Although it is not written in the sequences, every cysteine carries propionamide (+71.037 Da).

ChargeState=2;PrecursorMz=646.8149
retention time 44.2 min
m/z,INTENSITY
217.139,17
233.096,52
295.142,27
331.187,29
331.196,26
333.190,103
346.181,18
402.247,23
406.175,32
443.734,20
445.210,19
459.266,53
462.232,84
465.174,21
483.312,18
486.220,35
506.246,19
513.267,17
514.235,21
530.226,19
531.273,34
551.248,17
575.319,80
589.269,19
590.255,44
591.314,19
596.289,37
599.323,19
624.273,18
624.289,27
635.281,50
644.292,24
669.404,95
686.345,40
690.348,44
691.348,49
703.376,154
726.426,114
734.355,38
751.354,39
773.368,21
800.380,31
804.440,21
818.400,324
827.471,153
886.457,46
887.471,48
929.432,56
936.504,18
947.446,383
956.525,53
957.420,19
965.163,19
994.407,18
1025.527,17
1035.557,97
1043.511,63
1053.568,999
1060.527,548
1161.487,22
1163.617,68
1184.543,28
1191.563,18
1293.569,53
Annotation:
1060.527: y9
947.446: y8
818.400: y7
703.376: y6
333.190: y3
462.232: y4
575.319: y5
1043.511: y9-NH3
929.432: y8-H2O
233.096: b2
590.255: b5
686.345: y6-NH3
596.289: y10^2+
486.220: internal-LEDQ
445.210: y4-NH3
1191.563: y10
346.181: b3
Peptide call: TMLEDQLEGTR
Match probability: 99%
Modified residues: none
Formula: C52H89N15O21S
Precursor mass error: +5.7 ppm
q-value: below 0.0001
Source protein: Girdin (CCDC88A, Q3V6T2)
Location: 361-371
Precursor neutral mass: 1291.615 Da

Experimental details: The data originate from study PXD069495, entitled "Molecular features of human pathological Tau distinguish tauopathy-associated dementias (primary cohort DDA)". This one is from Homo sapiens. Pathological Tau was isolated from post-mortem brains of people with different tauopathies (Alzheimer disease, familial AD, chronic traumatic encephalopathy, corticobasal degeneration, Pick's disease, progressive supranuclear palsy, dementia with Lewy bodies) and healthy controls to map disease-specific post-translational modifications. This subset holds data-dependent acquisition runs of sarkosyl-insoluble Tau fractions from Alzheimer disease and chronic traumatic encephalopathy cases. Sample conditions: material: cerebral cortex; clinical group: Alzheimer disease; extract: sarkosyl-insoluble fraction. Protein digestion was performed with trypsin. The mass spectrometer used for acquisition was timsTOF Pro.